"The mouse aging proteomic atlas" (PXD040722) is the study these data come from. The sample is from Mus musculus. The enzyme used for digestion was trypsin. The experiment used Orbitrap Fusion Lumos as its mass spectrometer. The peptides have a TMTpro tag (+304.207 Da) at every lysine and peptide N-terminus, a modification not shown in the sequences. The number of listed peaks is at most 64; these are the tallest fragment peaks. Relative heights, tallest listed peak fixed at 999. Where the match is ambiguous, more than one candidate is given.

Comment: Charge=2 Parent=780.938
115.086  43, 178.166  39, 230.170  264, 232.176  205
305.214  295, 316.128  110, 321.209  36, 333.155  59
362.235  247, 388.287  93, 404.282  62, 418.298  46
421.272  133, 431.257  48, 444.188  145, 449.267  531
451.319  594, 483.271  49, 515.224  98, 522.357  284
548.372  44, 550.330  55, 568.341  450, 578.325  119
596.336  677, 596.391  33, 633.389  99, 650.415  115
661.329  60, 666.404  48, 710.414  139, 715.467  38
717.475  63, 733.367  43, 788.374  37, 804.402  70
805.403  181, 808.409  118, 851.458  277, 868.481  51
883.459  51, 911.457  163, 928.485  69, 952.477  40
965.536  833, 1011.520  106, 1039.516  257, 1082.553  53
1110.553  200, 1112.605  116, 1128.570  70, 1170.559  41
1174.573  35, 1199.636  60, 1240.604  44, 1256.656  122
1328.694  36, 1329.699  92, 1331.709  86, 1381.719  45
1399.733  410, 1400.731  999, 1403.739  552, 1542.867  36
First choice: GSFPW[Dioxidation]QAK - 90%
Modified residues: dioxidation on W5
Chemical formula: C60[13C]14H111N13[15N]4O19
Calculated mass: 1559.8593 Da
Intensity explained: 58%
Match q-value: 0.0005
Taxon: Mus musculus
Neutral mass: 1559.861 Da
Order taken from the database: none
Assigned peaks:
115.086  43 (none), 178.166  39 (none), 230.170  264 (none), 232.176  205 (none)
305.214  295 (cleaved tag), 316.128  110 (PW[Dioxidation] internal), 321.209  36 (none), 333.155  59 (none)
362.235  247 (b(1)+), 388.287  93 (none), 404.282  62 (none), 418.298  46 (none)
421.272  133 (a(2)+), 431.257  48 (b(2)-H2O+), 444.188  145 (PW[Dioxidation]Q internal), 449.267  531 (b(2)+)
451.319  594 (y(1)+), 483.271  49 (y(5)++), 515.224  98 (PW[Dioxidation]QA internal), 522.357  284 (y(2)+)
548.372  44 (none), 550.330  55 (none), 568.341  450 (a(3)+), 578.325  119 (b(3)-H2O+)
596.336  677 (b(3)+), 596.391  33 (none), 633.389  99 (y(3)-NH3+), 650.415  115 (y(3)+)
661.329  60 (none), 666.404  48 (none), 710.414  139 (none), 715.467  38 (none)
717.475  63 (none), 733.367  43 (none), 788.374  37 (none), 804.402  70 (none)
805.403  181 (none), 808.409  118 (none), 851.458  277 (y(4)-NH3+), 868.481  51 (y(4)+)
883.459  51 (a(5)+), 911.457  163 (b(5)+), 928.485  69 (none), 952.477  40 (none)
965.536  833 (y(5)+), 1011.520  106 (a(6)+), 1039.516  257 (b(6)+), 1082.553  53 (a(7)+)
1110.553  200 (b(7)+), 1112.605  116 (y(6)+), 1128.570  70 (none), 1170.559  41 (none)
1174.573  35 (none), 1199.636  60 (y(7)+), 1240.604  44 (none), 1256.656  122 (none)
1328.694  36 (none), 1329.699  92 (none), 1331.709  86 (none), 1381.719  45 (none)
1399.733  410 (none), 1400.731  999 (none), 1403.739  552 (none), 1542.867  36 (none)